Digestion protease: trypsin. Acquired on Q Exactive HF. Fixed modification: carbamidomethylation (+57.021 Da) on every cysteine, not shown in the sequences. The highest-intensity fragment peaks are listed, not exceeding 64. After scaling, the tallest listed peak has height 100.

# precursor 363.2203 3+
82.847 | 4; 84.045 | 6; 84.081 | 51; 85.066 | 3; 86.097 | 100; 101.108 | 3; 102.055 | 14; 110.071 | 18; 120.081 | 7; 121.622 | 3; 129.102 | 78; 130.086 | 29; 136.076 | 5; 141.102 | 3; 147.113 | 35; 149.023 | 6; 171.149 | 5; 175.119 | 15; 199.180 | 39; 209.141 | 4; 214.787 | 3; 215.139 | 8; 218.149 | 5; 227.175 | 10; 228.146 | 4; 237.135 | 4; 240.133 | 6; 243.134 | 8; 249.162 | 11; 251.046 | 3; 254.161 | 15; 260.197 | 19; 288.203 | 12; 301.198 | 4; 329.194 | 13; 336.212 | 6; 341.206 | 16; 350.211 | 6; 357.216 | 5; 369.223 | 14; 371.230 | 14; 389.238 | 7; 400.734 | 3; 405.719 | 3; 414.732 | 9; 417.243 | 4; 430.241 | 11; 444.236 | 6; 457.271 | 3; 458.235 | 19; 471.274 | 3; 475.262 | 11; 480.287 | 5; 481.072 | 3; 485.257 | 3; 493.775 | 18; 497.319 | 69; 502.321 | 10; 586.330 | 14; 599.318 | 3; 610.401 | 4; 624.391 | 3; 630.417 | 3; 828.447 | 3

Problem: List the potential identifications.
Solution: RATEKIELK (prob. 0.99)

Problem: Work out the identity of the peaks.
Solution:
84.045: immonium E-H2O
84.081: immonium K-NH3
86.097: immonium L/I
101.108: immonium K
102.055: immonium E
129.102: y1-H2O
130.086: y1-NH3
147.113: y1
228.146: b2
260.197: y2
301.198: a3
329.194: b3
341.206: b6-H2O++
350.211: b6++
357.216: precursor-H2O+++
371.230: y3-H2O
389.238: y3
414.732: b7++
430.241: a4
457.271: y8-H2O++
458.235: b4
471.274: b8++
502.321: y4
586.330: b5
630.417: y5